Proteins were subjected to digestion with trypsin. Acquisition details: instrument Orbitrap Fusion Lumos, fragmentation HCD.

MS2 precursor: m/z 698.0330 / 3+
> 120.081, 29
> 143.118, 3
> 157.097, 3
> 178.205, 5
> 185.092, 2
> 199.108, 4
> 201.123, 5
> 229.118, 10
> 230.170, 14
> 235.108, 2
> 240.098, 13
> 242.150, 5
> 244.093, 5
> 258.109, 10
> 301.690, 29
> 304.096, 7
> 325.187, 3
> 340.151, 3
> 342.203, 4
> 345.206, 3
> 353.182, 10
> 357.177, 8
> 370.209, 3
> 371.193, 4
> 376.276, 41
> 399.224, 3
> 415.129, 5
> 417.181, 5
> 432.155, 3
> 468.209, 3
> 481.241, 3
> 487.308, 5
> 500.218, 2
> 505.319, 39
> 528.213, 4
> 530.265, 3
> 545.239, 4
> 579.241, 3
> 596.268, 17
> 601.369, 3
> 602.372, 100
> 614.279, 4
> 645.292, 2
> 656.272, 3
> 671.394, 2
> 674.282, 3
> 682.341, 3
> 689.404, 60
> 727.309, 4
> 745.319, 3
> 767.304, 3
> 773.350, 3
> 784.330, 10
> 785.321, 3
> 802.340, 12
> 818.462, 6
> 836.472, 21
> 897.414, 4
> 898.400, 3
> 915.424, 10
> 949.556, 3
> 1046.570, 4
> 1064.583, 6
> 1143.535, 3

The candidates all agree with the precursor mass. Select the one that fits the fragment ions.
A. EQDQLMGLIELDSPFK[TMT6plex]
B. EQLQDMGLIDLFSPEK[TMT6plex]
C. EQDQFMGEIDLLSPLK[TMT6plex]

Answer B: EQLQDMGLIDLFSPEK[TMT6plex].

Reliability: very high
Peak assignments: 120.081 F immonium, 157.097 internal SP-CO, 185.092 internal SP, 201.123 internal ID-CO, 229.118 internal ID, 230.170 whole tag, 235.108 internal FS, 240.098 b2-H2O, 242.150 internal QL, 244.093 internal QD, 258.109 b2, 301.690 y3 2+, 304.096 internal DMG, 342.203 internal LID, 345.206 y4 2+, 353.182 b3-H2O, 357.177 internal LQD, 370.209 internal QLQ, 371.193 b3, 376.276 y1, 399.224 internal GLID, 417.181 internal DMGL, 432.155 internal QDMG, 481.241 b4-H2O, 487.308 y2-H2O, 505.319 y2, 596.268 b5-H2O, 602.372 y3, 614.279 b5, 671.394 y4-H2O, 689.404 y4, 727.309 b6-H2O, 745.319 b6, 784.330 b7-H2O, 785.321 b7-NH3, 802.340 b7, 818.462 y5-H2O, 836.472 y5, 897.414 b8-H2O, 898.400 b8-NH3, 915.424 b8, 949.556 y6, 1046.570 y7-H2O, 1064.583 y7, 1143.535 b10